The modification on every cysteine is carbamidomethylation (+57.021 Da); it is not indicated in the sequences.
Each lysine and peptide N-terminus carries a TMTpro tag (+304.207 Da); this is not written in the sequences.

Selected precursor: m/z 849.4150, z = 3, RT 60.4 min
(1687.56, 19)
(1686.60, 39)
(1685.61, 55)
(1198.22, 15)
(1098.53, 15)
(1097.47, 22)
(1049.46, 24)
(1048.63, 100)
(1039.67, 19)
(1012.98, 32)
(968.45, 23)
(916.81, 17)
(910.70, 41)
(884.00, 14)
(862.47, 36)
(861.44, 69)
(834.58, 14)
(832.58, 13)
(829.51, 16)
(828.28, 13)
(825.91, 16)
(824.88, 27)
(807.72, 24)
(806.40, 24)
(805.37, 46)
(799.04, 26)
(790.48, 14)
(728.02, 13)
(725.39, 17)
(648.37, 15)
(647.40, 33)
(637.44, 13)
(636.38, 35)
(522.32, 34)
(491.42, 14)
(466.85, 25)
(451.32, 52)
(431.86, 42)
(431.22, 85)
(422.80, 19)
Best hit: WSNIYEDN[Deamidated]GDDAPQNAK (fairly confident, 90%)
Mods: deamidation on N8; Elemental formula: C98[13C]14H166N24[15N]4O39; Calculated mass: 2545.2218 Da; Precursor error: +0.5 ppm; Share of listed intensity explained: 69%; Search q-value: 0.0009; Order not fixed by the main ion series: W1-I4, D7-D11, P13-Q14
Fragment matches: 431.22 is y5++, 451.32 is y1, 466.85 is y6++, 522.32 is y2, 636.38 is y3, 637.44 is y3 M+1, 725.39 is y11++, 799.04 is b11-H2O++, 805.37 is b4, 806.40 is b4 M+1, 807.72 is b11++, 834.58 is b12-H2O++, 861.44 is y5, 862.47 is y5 M+1, 968.45 is b5, 1012.98 is b15++, 1039.67 is b16-H2O++, 1048.63 is b16++, 1097.47 is b6, 1098.53 is b6 M+1, 1685.61 is b12, 1686.60 is b12 M+1

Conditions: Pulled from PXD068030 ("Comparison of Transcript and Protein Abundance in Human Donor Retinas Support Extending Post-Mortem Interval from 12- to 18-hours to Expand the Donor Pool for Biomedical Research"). Sample: Homo sapiens. The sample: material: retina (macular punch inferior to fovea); mixed in multiplex: post-mortem interval 12 h and 18 h, 7 donors; fraction: high pH fraction 22% acetonitrile. Proteins were proteolysed with trypsin. Fragment spectra were generated by CID and measured on Orbitrap Eclipse. Fragment m/z values are accurate only to about 0.5.